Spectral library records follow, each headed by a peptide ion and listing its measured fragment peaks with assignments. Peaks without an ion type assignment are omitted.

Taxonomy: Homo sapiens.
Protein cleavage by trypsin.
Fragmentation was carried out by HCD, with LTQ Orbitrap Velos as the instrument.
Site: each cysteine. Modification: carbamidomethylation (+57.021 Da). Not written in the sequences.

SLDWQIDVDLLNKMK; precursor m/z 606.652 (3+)
101.071	13	imm Q
129.102	9	y1-18
130.086	4	y1-17
147.112	6	y1
159.091	14	imm W
173.128	100	a2
201.123	20	b2
229.117	5	internal LD
243.144	3	internal NK
274.117	14	internal DW-28
278.152	4	y2
302.112	13	internal DW
315.143	6	internal WQ
316.150	6	b3
430.169	10	internal DWQ
520.289	7	y4
633.370	5	y5
746.453	5	y6
861.484	8	y7
960.546	6	y8
1075.575	15	y9
1188.663	12	y10
1316.718	3	y11
P(correct): 0.99

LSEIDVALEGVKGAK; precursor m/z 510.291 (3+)
102.055	34	imm E
129.102	100	y1-18
130.086	20	y1-17
147.112	29	y1
173.128	41	a2
183.112	15	b2-18
201.122	30	b2
258.144	13	y3-17
275.170	19	y3
312.153	14	b3-18
403.265	18	y4
559.352	22	y6
688.395	31	y7
801.480	34	y8
872.518	51	y9
1086.613	21	y11
P(correct): 0.98

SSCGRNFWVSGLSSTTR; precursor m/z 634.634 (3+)
120.081	41	imm F
133.043	9	imm C(cam)
147.076	9	a2
159.091	63	imm W
175.118	24	y1
201.122	8	internal LS
464.245	14	y4
551.276	48	y5
664.362	11	y6
721.381	38	y7
781.338	11	a7
790.398	8	y8-18
808.413	100	y8
809.331	27	b7
907.478	21	y9
967.420	11	a8
995.412	27	b8
P(correct): 0.99